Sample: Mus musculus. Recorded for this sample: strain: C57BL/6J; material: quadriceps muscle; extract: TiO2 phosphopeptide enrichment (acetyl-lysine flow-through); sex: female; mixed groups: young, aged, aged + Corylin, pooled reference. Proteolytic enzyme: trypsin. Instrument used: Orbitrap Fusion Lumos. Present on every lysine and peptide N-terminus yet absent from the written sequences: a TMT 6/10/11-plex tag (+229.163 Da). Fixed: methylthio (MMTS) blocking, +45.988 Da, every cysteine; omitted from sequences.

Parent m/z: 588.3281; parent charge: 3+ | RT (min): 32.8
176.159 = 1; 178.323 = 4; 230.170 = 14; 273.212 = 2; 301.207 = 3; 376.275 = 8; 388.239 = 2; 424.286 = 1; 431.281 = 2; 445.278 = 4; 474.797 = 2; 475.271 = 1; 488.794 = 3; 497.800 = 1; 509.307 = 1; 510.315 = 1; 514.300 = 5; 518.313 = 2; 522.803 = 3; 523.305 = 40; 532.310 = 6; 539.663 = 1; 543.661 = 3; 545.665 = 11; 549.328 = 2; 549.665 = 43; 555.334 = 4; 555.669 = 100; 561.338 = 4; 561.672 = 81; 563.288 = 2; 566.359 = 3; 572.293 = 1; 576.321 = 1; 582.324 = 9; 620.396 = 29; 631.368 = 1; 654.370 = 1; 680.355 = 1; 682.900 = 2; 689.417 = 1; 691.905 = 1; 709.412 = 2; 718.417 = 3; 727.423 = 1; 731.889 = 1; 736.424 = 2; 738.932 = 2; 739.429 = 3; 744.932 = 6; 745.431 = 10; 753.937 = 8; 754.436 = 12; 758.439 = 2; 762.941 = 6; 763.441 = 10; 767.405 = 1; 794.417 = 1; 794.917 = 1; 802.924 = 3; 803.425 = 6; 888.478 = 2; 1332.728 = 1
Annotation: 376.275 (y1) | 620.396 (y3) | 731.889 (y9^2+) | 301.207 (b1) | 388.239 (b2) | 475.271 (b3) | 445.278 (b5^2+) | 488.794 (b6^2+) | 572.293 (b7^2+) | 689.417 (y4-H3PO4) | 682.900 (y9-H3PO4^2+) | 523.305 (b7-H3PO4^2+) | 563.288 (b7-H2O^2+) | 273.212 (a1) | 555.669 (parent-H3PO4^3+) | 582.324 (parent-H2O^3+) | 230.170 (cleaved tag)
Interpretation: ASSGKSS[Phospho]PFK
Est. probability: 98%
Alternative assignments: none in contention
Formula: C67[13C]12H131N15[15N]3O24P; Mass error: -0.6 ppm; Explained intensity: 45%; Bond coverage: 7 of 9; Organism: Mus musculus; Order not shown by the fragments: G4-K5, P8-F9